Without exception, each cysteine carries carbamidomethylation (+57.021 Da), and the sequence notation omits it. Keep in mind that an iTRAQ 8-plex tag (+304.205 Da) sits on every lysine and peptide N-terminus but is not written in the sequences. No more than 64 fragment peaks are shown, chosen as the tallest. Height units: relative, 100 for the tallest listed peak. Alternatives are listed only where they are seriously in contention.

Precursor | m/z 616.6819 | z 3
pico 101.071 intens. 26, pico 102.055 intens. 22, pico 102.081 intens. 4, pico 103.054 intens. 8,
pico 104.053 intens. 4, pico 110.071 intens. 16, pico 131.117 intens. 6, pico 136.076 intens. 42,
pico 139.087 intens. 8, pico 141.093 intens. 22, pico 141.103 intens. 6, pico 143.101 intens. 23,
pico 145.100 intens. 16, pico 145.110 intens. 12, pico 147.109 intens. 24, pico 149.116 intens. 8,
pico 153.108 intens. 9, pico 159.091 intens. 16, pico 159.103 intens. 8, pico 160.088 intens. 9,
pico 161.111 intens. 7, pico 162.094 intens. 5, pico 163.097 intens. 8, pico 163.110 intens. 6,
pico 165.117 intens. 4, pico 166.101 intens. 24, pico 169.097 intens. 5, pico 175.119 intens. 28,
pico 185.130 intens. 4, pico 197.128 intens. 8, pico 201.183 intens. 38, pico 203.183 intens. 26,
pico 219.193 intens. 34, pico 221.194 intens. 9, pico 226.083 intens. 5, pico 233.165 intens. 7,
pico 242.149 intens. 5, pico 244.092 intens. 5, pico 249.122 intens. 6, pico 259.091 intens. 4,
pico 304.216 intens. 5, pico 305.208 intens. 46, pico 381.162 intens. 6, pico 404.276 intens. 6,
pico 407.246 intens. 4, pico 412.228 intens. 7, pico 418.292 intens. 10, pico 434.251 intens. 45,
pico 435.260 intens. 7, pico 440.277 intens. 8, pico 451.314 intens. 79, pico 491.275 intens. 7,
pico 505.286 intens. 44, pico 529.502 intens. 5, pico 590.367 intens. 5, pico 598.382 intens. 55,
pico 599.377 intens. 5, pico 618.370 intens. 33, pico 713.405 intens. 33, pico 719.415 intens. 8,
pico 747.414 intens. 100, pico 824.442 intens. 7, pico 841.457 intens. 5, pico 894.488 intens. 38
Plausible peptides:
  EALEFLQDFK: 99%
Mods: only the fixed ones
Formula: C72[13C]14H134N18[15N]2O24
Calculated mass: 1847.0290 Da
Precursor error: -2.8 ppm
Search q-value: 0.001
From protein: Triosephosphate isomerase (tpi, B0JSQ7)
Location: 7-16
Protein's organism: Microcystis aeruginosa
Identified fragments: 101.071 = Q immonium, 102.055 = E immonium, 242.149 = internal LQ, 244.092 = internal QD, 305.208 = tag ion, 412.228 = y4-18^2+, 434.251 = b1, 451.314 = y1, 505.286 = b2, 590.367 = a3, 598.382 = y2, 618.370 = b3, 713.405 = y3, 719.415 = a4, 747.414 = b4, 824.442 = y4-17, 841.457 = y4, 894.488 = b5

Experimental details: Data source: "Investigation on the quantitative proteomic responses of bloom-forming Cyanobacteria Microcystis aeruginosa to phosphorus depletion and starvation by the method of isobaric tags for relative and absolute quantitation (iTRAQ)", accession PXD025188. Source organism: Microcystis aeruginosa. Recorded for this sample: strain: FACHB-905; material: cells; medium: BG-11 with varied phosphorus; time: 7 days; mixed conditions: phosphorus 5.4 mg/L (2 replicates), 0.054 mg/L (3 replicates), 0 mg/L (3 replicates); fraction: SCX fraction 10. Peptides were generated by digestion with trypsin. These are HCD spectra acquired on Q Exactive HF.